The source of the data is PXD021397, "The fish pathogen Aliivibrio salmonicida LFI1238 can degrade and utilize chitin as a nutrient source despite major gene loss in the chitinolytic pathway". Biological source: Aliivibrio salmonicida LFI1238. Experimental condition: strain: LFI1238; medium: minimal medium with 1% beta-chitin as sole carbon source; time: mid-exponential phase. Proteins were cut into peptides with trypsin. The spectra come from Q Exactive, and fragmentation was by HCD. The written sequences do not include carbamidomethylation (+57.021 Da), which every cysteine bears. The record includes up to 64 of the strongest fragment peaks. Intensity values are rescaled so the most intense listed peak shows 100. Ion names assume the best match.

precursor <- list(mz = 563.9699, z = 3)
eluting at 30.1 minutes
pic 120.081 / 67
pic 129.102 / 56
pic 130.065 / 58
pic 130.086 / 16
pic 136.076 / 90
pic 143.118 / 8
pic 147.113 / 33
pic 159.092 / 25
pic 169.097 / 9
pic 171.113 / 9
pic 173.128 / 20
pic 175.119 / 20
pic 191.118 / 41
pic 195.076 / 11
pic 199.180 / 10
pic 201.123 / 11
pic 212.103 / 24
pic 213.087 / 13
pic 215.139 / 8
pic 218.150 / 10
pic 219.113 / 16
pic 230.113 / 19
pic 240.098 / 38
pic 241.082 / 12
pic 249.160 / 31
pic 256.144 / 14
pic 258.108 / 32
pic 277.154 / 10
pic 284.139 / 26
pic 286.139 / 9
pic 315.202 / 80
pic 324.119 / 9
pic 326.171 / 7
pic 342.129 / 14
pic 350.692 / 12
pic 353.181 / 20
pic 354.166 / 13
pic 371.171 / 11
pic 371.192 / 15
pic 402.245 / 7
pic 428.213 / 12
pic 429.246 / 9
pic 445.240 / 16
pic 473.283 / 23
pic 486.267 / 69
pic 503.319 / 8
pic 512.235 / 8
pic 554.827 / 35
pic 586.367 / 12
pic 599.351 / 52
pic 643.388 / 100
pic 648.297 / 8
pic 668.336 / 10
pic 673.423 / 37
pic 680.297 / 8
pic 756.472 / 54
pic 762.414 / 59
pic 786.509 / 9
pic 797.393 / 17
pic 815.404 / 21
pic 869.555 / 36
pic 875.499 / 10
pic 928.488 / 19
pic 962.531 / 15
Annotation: 136.076 (imm Y) | 315.202 (y3) | 486.267 (y5) | 762.414 (y7) | 129.102 (y1-H2O) | 599.351 (y6) | 147.113 (y1) | 815.404 (b7) | 928.488 (b8) | 797.393 (b7-H2O) | 130.086 (y1-NH3) | 445.240 (b4) | 962.531 (y9) | 428.213 (b4-NH3) | 371.171 (int(PWS)) | 201.123 (y2-NH3) | 875.499 (y8) | 218.150 (y2) | 429.246 (y4)
Candidate sequences:
  KSTQPWSIYLGNPAK	0.99
Molecular formula: C78H120N20O22; Calculated monoisotopic mass: 1688.8886 Da; Mass error: -0.4 ppm; Share of listed intensity explained: 38%; Protein match: Chloramphenicol acetyltransferase (VSAL_II0206, B6EQI7); Location: 151-165; Observed mass: 1688.888 Da; Order not shown by the fragments: K1-Q4, P5-W6